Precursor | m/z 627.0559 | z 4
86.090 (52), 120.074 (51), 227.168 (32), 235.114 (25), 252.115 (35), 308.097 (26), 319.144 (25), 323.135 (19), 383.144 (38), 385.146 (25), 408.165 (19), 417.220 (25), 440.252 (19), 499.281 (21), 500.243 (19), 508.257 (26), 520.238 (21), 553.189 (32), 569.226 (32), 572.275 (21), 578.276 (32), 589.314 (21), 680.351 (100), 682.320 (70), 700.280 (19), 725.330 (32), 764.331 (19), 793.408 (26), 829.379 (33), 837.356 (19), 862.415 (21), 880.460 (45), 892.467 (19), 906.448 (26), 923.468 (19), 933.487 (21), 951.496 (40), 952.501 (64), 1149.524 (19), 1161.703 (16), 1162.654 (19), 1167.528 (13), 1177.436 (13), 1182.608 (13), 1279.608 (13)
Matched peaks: [(383.14, "b3"), (569.23, "b4"), (578.28, "y5"), (829.38, "b6"), (1279.61, "y11")]
Best hit: NHMWIFVNALIENPTFDSQTK
Assignment confidence: fairly confident, 90%
Calculated mass: 2504.2158 Da
Mass error: -8.5 ppm
Species: Homo sapiens
Order not fixed by the main ion series: N1-M3, I5-F6, V7-L10, I11-F16, D17-K21

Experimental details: In terms of species, the sample is from Homo sapiens. Sample conditions: strain: induced pluripotent stem cell line 606A1, passage 46; material: cell lysate. Proteolytic enzyme: trypsin. The measurements were made on TripleTOF 5600.